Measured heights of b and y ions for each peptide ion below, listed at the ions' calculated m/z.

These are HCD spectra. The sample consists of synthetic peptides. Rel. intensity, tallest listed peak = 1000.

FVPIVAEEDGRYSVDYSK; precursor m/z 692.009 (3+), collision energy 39
BEGIN PEAKS
147.1128(900) = y1
199.1077(130) = y3^2
234.1448(1000) = y2
247.1441(200) = b2
397.2082(480) = y3
512.2351(190) = y4
537.7643(250) = y9^2
611.3035(70) = y5
659.7991(70) = y11^2
698.3356(90) = y6
724.3204(120) = y12^2
759.8390(260) = y13^2
809.3732(390) = y14^2
1074.5215(260) = y9
1189.5483(100) = y10
1318.5909(120) = y11
1447.6335(110) = y12
1518.6707(190) = y13
1617.7391(90) = y14
END PEAKS

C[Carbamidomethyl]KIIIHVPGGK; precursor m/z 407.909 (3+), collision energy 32
BEGIN PEAKS
131.0815(10) = y3^2
147.1128(90) = y1
179.6079(60) = y4^2
204.1343(160) = y2
261.1557(280) = y3
289.1329(80) = b2
297.6715(110) = y6^2
354.2136(70) = y7^2
358.2085(1000) = y4
383.2256(250) = b6^2
402.2169(160) = b3
410.7556(20) = y8^2
432.7598(20) = b7^2
457.2769(150) = y5
467.2976(20) = y9^2
515.3010(180) = b4
594.3358(50) = y6
628.3851(180) = b5
707.4199(30) = y7
765.4440(80) = b6
864.5124(20) = b7
END PEAKS

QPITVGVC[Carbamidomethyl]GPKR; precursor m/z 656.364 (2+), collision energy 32
BEGIN PEAKS
175.1190(220) = y1
226.1186(20) = b2
339.2027(60) = b3
387.2080(70) = y7^2
400.2667(20) = y3
436.7422(70) = y8^2
457.2881(100) = y4
487.2660(130) = y9^2
543.8080(40) = y10^2
569.3079(10) = b11^2
592.3344(50) = y11^2
617.3188(260) = y5
716.3872(90) = y6
773.4087(1000) = y7
855.4393(10) = b8
872.4771(250) = y8
973.5248(290) = y9
1086.6088(250) = y10
1137.6085(20) = b11
1183.6616(20) = y11
END PEAKS

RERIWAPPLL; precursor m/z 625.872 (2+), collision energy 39
BEGIN PEAKS
132.1019(67) = y1
245.1860(93) = y2
286.1510(80) = b2
342.2387(387) = y3
371.2114(147) = b5^2
406.7299(213) = b6^2
439.2915(1000) = y4
442.2521(67) = b3
455.2563(653) = b7^2
503.7827(573) = b8^2
510.3286(53) = y5
555.3362(40) = b4
560.3247(93) = b9^2
696.4079(120) = y6
741.4155(120) = b5
812.4526(173) = b6
965.5931(67) = y8
1094.6357(27) = y9
END PEAKS

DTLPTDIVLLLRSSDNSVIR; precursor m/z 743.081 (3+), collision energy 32
BEGIN PEAKS
175.1190(30) = y1
217.0819(120) = b2
330.1660(10) = b3
427.2187(30) = b4
573.8149(20) = y10^2
588.3464(80) = y5
630.3569(30) = y11^2
686.8990(70) = y12^2
736.4332(110) = y13^2
792.9752(80) = y14^2
850.4887(150) = y15^2
877.4374(10) = y8
901.0125(180) = y16^2
949.5389(1000) = y17^2
1006.0809(60) = y18^2
END PEAKS

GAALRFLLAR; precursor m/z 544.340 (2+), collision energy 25
BEGIN PEAKS
129.0659(90) = b2
175.1190(1000) = y1
200.1030(170) = b3
246.1561(130) = y2
313.1870(70) = b4
359.2401(150) = y3
388.2505(40) = y6^2
444.7925(80) = y7^2
457.2845(60) = b9^2
469.2881(170) = b5
472.3242(110) = y4
480.3111(50) = y8^2
619.3926(420) = y5
729.4406(180) = b7
842.5247(330) = b8
913.5618(860) = b9
END PEAKS

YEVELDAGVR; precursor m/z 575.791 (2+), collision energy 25
BEGIN PEAKS
175.1190(30) = y1
293.1132(950) = b2
331.2088(60) = y3
392.1816(160) = b3
402.2459(140) = y4
429.7376(100) = y8^2
517.2729(270) = y5
521.2242(100) = b4
630.3569(360) = y6
634.3083(20) = b5
749.3352(10) = b6
759.3995(580) = y7
858.4680(1000) = y8
987.5106(100) = y9
END PEAKS